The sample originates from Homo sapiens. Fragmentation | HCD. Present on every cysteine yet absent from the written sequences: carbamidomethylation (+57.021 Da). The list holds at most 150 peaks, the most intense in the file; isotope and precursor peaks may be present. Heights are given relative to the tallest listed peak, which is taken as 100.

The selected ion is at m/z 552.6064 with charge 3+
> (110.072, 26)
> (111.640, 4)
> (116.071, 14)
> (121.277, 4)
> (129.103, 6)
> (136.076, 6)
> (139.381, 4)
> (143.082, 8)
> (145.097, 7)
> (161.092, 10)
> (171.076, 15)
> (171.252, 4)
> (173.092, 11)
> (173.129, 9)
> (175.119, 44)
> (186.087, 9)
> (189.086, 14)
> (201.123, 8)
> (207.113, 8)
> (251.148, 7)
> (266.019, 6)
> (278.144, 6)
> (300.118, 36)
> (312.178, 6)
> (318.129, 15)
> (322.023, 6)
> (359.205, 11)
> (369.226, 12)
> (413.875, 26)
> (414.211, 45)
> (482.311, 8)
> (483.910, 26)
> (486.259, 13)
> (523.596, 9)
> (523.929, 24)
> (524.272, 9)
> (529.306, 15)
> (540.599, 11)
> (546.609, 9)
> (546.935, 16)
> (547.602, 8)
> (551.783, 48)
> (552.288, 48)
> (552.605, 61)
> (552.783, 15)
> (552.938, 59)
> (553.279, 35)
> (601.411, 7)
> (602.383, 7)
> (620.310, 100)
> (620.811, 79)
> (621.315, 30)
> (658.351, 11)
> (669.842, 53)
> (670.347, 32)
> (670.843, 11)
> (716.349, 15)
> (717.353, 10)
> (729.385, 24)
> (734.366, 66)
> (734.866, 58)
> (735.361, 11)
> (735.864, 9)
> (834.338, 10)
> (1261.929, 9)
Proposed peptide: STEVHMVRPGYSHR [near certain]
Modifications: none | Molecular formula: C70H110N24O21S | Theoretical neutral mass: 1654.7998 Da | Mass error: -1.5 ppm | Intensity explained: 61% | Residues whose order the peaks leave open: H5-M6, V7-R8, P9-S12
Explained peaks: 110.072 H immonium | 136.076 Y immonium | 161.092 a2 | 171.076 b2-H2O | 175.119 y1 | 189.086 b2 | 300.118 b3-H2O | 312.178 y2 | 318.129 b3 | 486.259 y8 2+ | 523.596 y13 3+ | 524.272 internal-HMVR | 546.609 parent-H2O 3+ | 546.935 parent-NH3 3+ | 552.605 parent 3+ | 552.938 parent 3+ iso1 | 620.310 y10 2+ | 620.811 y10 2+ iso1 | 621.315 y10 2+ iso2 | 669.842 y11 2+ | 670.347 y11 2+ iso1 | 670.843 y11 2+ iso2 | 716.349 y6 | 717.353 y6 iso1 | 734.366 y12 2+ | 734.866 y12 2+ iso1 | 735.361 y12 2+ iso2 | 735.864 y12 2+ iso3